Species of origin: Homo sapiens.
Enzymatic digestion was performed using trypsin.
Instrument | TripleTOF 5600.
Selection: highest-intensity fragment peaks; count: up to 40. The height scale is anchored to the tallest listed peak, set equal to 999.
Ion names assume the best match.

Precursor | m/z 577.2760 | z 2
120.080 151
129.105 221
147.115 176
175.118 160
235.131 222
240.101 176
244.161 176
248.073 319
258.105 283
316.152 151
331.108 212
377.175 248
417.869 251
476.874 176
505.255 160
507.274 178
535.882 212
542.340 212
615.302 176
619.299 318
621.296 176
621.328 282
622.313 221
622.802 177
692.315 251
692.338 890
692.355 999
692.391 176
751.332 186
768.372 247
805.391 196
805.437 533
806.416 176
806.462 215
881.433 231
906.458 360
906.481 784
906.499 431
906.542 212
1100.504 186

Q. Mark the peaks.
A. {"y1 +R": 175.118, "y4 +NFA": 507.274, "y6 +AN": 692.355, "y7 +L": 805.437, "y8 +T": 906.481, "b2 +SC[+57.0215]": 248.073, "b3-H2O": 331.108, "imm(F)": 120.080}

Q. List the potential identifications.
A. SC[+57.0215]TLANNFAR
Estimated probability: 99%